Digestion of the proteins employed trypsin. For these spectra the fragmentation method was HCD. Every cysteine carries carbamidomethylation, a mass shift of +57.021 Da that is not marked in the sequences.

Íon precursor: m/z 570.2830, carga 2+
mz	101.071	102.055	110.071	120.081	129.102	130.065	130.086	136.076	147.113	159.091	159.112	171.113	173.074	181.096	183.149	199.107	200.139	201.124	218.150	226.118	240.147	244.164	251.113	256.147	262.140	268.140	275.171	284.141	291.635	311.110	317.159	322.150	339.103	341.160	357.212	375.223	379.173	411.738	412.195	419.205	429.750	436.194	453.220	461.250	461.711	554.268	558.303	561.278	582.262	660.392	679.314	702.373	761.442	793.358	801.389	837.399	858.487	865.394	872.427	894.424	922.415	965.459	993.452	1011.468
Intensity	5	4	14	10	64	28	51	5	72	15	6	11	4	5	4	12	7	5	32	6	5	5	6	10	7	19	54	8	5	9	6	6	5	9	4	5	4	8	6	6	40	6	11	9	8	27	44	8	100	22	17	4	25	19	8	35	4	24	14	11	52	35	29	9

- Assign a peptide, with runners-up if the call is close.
  (-17.03)-QRAGGEPWGAK - 99%

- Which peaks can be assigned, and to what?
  {"y1": 147.113, "y2": 218.150, "y3": 275.171, "y4": 461.250, "y5": 558.303, "y8": 801.389, "y9": 872.427, "b2": 268.140, "b5": 453.220, "b6": 582.262, "b6²⁺": 291.635, "b7": 679.314, "b8": 865.394, "b9": 922.415, "b9²⁺": 461.711, "b10": 993.452, "y1-H2O": 129.102, "y1-NH3": 130.086, "y2-H2O": 200.139, "y2-NH3": 201.124, "b2-NH3": 251.113, "b3-NH3": 322.150, "b4-NH3": 379.173, "b5-NH3": 436.194, "a2": 240.147, "a6": 554.268, "a8": 837.399, "a9": 894.424, "a10": 965.459, "p-H2O²⁺": 561.278, "int. PW": 284.141, "int. PWG": 341.160, "int. PWGA": 412.195, "imm. Q": 101.071, "imm. E": 102.055, "imm. W": 159.091}

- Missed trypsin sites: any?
  Missed cleavage count: 1; located after R2.

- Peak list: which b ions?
  b2, b5, b6, b7, b8, b9 and b10.

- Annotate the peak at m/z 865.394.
  m/z 865.394 is identified as b8, representing the first 8 residues (QRAGGEPW), charge 1+.